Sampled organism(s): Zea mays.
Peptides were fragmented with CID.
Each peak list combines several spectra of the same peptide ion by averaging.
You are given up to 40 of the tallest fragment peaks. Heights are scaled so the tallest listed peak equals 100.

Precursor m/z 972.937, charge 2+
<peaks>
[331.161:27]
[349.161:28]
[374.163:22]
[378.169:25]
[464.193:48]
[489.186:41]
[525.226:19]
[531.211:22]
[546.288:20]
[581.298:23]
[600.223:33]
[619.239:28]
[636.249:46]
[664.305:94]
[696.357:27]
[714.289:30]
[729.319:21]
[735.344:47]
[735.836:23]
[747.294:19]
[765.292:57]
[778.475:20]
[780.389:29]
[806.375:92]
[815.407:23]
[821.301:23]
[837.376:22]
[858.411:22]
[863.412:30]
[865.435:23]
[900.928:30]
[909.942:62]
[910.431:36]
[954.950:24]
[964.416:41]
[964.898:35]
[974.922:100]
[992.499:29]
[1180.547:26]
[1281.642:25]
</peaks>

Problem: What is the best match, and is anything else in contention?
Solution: ESGQSFETSSVAASIDSDK - 99%

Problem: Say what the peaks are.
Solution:
mz,ion
331.161,y3-H2O+
349.161,y3+
464.193,y4+
489.186,b5+
619.239,b6-NH3+
636.249,b6+
664.305,y6+
735.344,y7+
747.294,b7-H2O+
765.292,b7+
806.375,y8+
964.416,precursor-NH3++
1180.547,y12+

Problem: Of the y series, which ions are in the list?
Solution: y3, y4, y6, y7, y8 and y12.